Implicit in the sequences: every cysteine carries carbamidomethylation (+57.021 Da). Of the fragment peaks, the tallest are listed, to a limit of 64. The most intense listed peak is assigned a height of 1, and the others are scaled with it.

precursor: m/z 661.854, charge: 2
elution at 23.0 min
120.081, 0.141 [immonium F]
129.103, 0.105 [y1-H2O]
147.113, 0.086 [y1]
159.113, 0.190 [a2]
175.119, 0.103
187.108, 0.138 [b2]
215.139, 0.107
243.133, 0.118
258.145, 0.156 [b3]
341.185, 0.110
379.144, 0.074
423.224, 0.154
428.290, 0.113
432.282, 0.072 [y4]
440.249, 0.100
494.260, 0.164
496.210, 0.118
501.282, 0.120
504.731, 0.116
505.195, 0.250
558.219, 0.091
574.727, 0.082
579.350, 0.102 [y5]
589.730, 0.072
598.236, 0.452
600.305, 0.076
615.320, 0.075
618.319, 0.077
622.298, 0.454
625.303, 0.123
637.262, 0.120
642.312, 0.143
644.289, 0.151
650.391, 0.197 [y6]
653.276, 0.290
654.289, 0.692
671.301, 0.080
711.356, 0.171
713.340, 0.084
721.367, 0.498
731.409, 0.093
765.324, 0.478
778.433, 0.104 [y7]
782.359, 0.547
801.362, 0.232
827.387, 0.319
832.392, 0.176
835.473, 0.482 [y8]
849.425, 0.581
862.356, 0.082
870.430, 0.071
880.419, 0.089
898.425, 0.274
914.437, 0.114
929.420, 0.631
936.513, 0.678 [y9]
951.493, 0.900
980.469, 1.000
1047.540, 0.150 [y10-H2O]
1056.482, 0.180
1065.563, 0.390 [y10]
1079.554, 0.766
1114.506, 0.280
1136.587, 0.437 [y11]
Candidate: SVAETGQAFLTAK (secure, 99%)
Share of listed intensity explained: 22%
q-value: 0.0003
Neutral mass: 1321.693 Da
Order taken from the database: S1-V2, L10-A12
Apparently also in the isolation window: ASPDKVSDAGGAFQCAFEK (3+), giving y3 423.224, y4 494.260, y5 654.289, y7 929.420, y10 1114.506

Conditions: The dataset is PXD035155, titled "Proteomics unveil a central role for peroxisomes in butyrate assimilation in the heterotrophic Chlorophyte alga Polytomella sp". In terms of species, the sample is from Polytomella sp. SAG 198.80. Recorded for this sample: strain: SAG 198.80; material: cells; medium: HAP medium with acetate (1 gC/L); time: exponential growth phase. Proteins were cut into peptides with trypsin. Spectra from Q Exactive HF.